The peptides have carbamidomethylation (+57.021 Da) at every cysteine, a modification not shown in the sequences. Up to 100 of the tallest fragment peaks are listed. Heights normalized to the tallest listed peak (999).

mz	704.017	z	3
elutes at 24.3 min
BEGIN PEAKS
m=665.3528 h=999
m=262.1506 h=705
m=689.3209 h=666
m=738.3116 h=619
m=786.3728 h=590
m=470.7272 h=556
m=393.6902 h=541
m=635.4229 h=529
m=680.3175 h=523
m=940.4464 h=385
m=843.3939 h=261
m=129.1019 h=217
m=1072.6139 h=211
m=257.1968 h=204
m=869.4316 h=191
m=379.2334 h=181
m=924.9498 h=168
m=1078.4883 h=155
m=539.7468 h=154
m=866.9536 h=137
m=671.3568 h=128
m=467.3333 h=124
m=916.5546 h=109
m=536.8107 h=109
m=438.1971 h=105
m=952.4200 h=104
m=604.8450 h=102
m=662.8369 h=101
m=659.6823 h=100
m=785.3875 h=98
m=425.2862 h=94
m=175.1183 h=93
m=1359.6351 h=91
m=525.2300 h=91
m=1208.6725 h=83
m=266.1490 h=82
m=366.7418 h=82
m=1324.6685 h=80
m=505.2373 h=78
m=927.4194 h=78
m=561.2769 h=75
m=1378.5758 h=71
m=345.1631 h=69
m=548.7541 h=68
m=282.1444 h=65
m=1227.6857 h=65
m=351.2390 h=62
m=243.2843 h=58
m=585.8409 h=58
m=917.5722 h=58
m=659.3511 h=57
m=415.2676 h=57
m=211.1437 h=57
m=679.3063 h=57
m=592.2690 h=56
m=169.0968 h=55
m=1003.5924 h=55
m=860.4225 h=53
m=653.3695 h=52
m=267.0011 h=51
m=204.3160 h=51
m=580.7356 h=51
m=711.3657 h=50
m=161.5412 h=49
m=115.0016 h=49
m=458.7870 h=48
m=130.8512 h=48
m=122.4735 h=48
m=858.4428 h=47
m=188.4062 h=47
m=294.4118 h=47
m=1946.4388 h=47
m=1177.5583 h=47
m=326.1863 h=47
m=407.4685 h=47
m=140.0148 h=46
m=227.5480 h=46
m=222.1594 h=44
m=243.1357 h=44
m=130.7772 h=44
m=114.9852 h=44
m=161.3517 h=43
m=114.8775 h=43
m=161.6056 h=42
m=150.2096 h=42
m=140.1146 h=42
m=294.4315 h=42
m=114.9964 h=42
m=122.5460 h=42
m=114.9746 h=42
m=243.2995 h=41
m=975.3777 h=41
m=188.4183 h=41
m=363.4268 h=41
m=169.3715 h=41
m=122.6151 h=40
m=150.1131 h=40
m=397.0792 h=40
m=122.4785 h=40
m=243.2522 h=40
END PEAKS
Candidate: KKPAPLPPSSS(ph)PGPPSQDSR
Confidence: 95%
Modifications: phosphorylation on S11
Chemical formula: C88H145N26O32P
Calculated mass: 2109.0256 Da
Explained intensity: 58%
Backbone bonds with an ion: 15 of 19
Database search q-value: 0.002
Species: Homo sapiens
Peak assignments: 175.1183 (y1) | 262.1506 (y2) | 505.2373 (y4) | 592.2690 (y5) | 689.3209 (y6) | 345.1631 (y6^2) | 786.3728 (y7) | 393.6902 (y7^2) | 843.3939 (y8) | 940.4464 (y9) | 470.7272 (y9^2) | 738.3116 (y14^2) | 927.4194 (y18^2) | 257.1968 (b2) | 129.1019 (b2^2) | 425.2862 (b4) | 635.4229 (b6) | 366.7418 (b7^2) | 415.2676 (b8^2) | 916.5546 (b9) | 458.7870 (b9^2) | 1003.5924 (b10) | 1324.6685 (b13) | 662.8369 (b13^2) | 711.3657 (b14^2) | 924.9498 (b18^2) | 548.7541 (y11-H3PO4^2) | 1072.6139 (b11-H3PO4) | 536.8107 (b11-H3PO4^2) | 671.3568 (prec-H3PO4^3) | 169.0968 (int(PA)) | 211.1437 (int(PL)) | 266.1490 (int(PAP)) | 282.1444 (int(PPS)) | 379.2334 (int(PAPL)) | 525.2300 (int(PPSQD))

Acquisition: Organism(s): Homo sapiens. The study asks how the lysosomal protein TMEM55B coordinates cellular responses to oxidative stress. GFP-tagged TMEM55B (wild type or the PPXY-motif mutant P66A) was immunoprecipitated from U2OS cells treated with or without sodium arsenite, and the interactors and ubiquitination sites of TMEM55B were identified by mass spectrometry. The protease here was trypsin. Tandem mass spectra were obtained on Orbitrap Fusion Lumos by means of HCD fragmentation.